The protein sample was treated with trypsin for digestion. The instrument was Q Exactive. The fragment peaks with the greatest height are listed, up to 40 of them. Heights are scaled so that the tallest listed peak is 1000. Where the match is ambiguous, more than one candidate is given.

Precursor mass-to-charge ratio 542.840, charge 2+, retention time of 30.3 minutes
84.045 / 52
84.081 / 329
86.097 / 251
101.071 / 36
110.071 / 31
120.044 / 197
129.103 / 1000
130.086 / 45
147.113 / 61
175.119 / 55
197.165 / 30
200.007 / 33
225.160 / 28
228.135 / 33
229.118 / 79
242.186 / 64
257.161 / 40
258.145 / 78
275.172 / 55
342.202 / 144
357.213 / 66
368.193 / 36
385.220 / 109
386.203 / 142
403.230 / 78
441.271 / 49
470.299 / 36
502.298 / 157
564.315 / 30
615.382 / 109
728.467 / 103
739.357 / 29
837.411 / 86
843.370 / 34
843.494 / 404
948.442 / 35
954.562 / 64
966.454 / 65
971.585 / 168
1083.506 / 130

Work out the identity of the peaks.
y1 +K	147.113
y2 +Q	275.172
y3 +Q	403.230
y4 +V	502.298
y5 +L	615.382
y6 +L	728.467
y7 +D	843.494
y8 +K	971.585
b2 +LK	242.186
b3 +D	357.213
b4 +L	470.299
y1-18	129.103
y1-17	130.086
y2-18	257.161
y2-17	258.145
y3-18	385.220
y3-17	386.203
y8-17	954.562
b2-17	225.160
internal VQ	228.135
internal DL	229.118
internal DLL	342.202
internal DLLV	441.271
Q-17 immonium	84.045
K-17 immonium	84.081
L/I immonium	86.097
Q immonium	101.071

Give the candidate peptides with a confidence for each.
LKDLLVQQK - almost certain

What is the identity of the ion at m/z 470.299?
The ion b4 accounts for m/z 470.299: the first 4 residues (LKDL), charge 1+.

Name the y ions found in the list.
y1, y2, y3, y4, y5, y6, y7 and y8.

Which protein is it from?
Peptidase M16 (FUT82_13050, A0A0B7GR12, Treponema phagedenis), residues 672 to 680.